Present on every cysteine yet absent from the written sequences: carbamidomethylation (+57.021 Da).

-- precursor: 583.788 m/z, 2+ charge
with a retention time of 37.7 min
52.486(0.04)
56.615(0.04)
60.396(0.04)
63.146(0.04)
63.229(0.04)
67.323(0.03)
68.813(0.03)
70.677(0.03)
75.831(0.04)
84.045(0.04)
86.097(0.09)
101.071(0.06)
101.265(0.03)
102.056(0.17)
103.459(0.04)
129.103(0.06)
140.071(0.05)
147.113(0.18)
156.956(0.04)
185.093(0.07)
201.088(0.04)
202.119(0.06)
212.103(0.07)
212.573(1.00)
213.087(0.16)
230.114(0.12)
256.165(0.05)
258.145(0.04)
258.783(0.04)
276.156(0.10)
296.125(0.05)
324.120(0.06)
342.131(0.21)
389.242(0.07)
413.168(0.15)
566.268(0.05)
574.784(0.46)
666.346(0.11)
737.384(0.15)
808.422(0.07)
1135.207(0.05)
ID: QTEAANYLEK (99%)
Modifications: none
Molecular formula: C50H79N13O19
Bonds covered: 7 of 9
Species: Cryptococcus neoformans
Precursor neutral mass: 1165.561 Da
Fragment annotation:
52.486(0.04) (unknown)
56.615(0.04) (unknown)
60.396(0.04) (unknown)
63.146(0.04) (unknown)
63.229(0.04) (unknown)
67.323(0.03) (unknown)
68.813(0.03) (unknown)
70.677(0.03) (unknown)
75.831(0.04) (unknown)
84.045(0.04) (imm(E-H2O))
86.097(0.09) (imm(L/I))
101.071(0.06) (a1)
101.265(0.03) (unknown)
102.056(0.17) (imm(E))
103.459(0.04) (unknown)
129.103(0.06) (y1-H2O)
140.071(0.05) (unknown)
147.113(0.18) (y1)
156.956(0.04) (unknown)
185.093(0.07) (unknown)
201.088(0.04) (EA internal)
202.119(0.06) (a2)
212.103(0.07) (b2-H2O)
212.573(1.00) (unknown)
213.087(0.16) (b2-NH3)
230.114(0.12) (b2)
256.165(0.05) (unknown)
258.145(0.04) (y2-H2O)
258.783(0.04) (unknown)
276.156(0.10) (y2)
296.125(0.05) (unknown)
324.120(0.06) (unknown)
342.131(0.21) (b3-NH3)
389.242(0.07) (y3)
413.168(0.15) (b4-NH3)
566.268(0.05) (unknown)
574.784(0.46) (precursor-H2O^2+)
666.346(0.11) (y5)
737.384(0.15) (y6)
808.422(0.07) (y7)
1135.207(0.05) (unknown)

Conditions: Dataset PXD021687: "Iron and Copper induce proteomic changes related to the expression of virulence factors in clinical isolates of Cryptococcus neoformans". Source organism: Cryptococcus neoformans VNI. Sample details: strain: clinical isolate 2807 (VNI); material: cytoplasmic protein extract of yeast cells; medium: minimal medium. Enzymatic digestion was performed using trypsin. Spectrometer: Q Exactive HF.